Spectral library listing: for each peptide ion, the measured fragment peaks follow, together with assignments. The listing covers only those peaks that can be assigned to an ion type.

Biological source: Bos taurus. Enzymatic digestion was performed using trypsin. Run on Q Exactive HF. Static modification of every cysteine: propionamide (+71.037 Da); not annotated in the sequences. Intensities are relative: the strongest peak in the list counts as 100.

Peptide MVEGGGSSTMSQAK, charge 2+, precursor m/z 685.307
• (104.05,17) [imm. M]
• (203.12,100) [a2]
• (218.15,8) [y2]
• (231.12,37) [b2]
• (433.24,13) [y4]
• (564.28,13) [y5]
• (665.33,12) [y6]
• (953.43,15) [y10]
• (1010.45,25) [y11]
• (1121.49,10) [y12-H2O]
• (1139.50,35) [y12]
How sure: 0.99

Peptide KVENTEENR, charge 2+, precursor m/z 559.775
• (84.04,5) [imm. E-H2O]
• (84.08,100) [imm. K-NH3]
• (101.11,15) [a1]
• (102.05,5) [imm. E]
• (175.12,20) [y1]
• (210.16,5) [b2-H2O]
• (211.14,7) [b2-NH3]
• (228.17,14) [b2]
• (272.14,4) [y2-NH3]
• (289.16,27) [y2]
• (357.21,7) [b3]
• (418.20,8) [y3]
• (454.23,5) [b4-NH3]
• (547.25,10) [y4]
• (550.77,13) [precursor-H2O^2]
• (551.26,43) [precursor-NH3^2]
• (648.29,12) [y5]
• (762.34,29) [y6]
• (830.39,5) [b7]
• (873.37,9) [y7-H2O]
• (874.35,7) [y7-NH3]
• (891.38,85) [y7]
• (944.43,4) [b8]
• (990.45,40) [y8]
How sure: 0.99

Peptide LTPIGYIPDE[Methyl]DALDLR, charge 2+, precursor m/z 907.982
• (136.08,10) [imm. Y]
• (175.12,11) [y1]
• (183.15,23) [internal PI-CO]
• (187.14,6) [a2]
• (199.11,4) [internal TP]
• (211.14,14) [internal PI]
• (215.14,6) [b2]
• (268.17,13) [internal PIG]
• (288.20,29) [y2]
• (294.18,8) [b3-H2O]
• (334.18,4) [internal IGY]
• (403.23,18) [y3]
• (431.23,26) [internal PIGY]
• (516.32,10) [y4]
• (544.31,14) [internal PIGYI]
• (587.35,9) [y5]
• (627.34,4) [b6-H2O]
• (645.36,5) [b6]
• (702.37,4) [y6]
• (740.43,5) [b7-H2O]
• (800.91,6) [y14^2]
• (845.43,11) [y7]
• (1057.51,100) [y9]
• (1170.59,18) [y10]
• (1333.66,7) [y11]
• (1390.69,24) [y12]
• (1600.80,5) [y14]
How sure: 0.85

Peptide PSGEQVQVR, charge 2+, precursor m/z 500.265
• (70.07,100) [imm. P]
• (72.08,3) [imm. V]
• (101.07,7) [imm. Q]
• (157.10,19) [a2]
• (175.12,12) [y1]
• (185.09,18) [b2]
• (224.10,4) [b3-H2O]
• (257.16,3) [y2-NH3]
• (274.19,3) [y2]
• (371.16,6) [b4]
• (385.22,4) [y3-NH3]
• (402.25,6) [y3]
• (629.37,10) [y5]
• (758.41,3) [y6]
• (815.44,24) [y7]
• (902.47,28) [y8]
How sure: 0.99

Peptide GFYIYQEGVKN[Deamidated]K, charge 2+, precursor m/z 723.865
• (120.08,20) [imm. F]
• (129.10,52) [y1-H2O]
• (130.09,11) [y1-NH3]
• (136.08,100) [imm. Y]
• (147.11,37) [y1]
• (177.10,22) [a2]
• (205.10,16) [b2]
• (262.14,20) [y2]
• (368.16,49) [b3]
• (546.32,15) [y5]
• (621.82,10) [y10^2]
• (675.37,11) [y6]
• (786.41,10) [y7-NH3]
• (966.48,39) [y8]
• (1079.57,20) [y9]
• (1242.64,15) [y10]
How sure: 0.99